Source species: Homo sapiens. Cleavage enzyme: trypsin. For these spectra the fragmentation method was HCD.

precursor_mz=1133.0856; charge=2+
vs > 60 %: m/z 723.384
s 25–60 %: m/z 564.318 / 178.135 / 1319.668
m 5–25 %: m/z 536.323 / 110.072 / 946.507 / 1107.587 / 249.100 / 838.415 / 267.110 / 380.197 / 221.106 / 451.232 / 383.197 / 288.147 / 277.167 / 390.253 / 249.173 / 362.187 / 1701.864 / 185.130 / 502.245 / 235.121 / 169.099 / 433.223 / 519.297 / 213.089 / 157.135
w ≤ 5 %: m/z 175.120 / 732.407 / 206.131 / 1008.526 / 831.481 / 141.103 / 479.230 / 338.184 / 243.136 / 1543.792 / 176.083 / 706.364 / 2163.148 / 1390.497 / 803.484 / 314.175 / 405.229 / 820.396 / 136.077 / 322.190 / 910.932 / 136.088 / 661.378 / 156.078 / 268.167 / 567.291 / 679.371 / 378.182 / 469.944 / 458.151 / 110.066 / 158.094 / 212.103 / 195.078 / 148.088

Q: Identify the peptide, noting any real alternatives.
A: LAIEHPAVDPDVGIN(+0.98)GVQTYR 99%

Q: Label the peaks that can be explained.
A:
y1	175.120
y2	338.184
y4	567.291
y6	723.384
y7	838.415
y9	1008.526
y10	1107.587
y12	1319.668
y16	1701.864
b2	185.130
b5	564.318
b6	661.378
b7	732.407
b8	831.481
b9	946.507
y1-NH3	158.094
y6-NH3	706.364
y7-H2O	820.396
a2	157.135
a5	536.323
a8	803.484
int(PA-CO)	141.103
int(PA)	169.099
int(DP)	213.089
int(HP)	235.121
int(IE)	243.136
int(EH-H2O)	249.100
int(EH)	267.110
int(PAV)	268.167
int(AIE)	314.175
int(IEH-H2O)	362.187
int(IEH)	380.197
int(PAVD)	383.197
int(HPAV)	405.229
int(AIEH)	451.232
imm. H	110.072
imm. Y	136.077

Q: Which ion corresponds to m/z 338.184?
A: The peak at m/z 338.184 is assigned to y2, which represents the last 2 residues (YR), charge 1+.

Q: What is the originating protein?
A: Protocadherin-20 (PCDH20, Q8N6Y1), residues 228 to 248.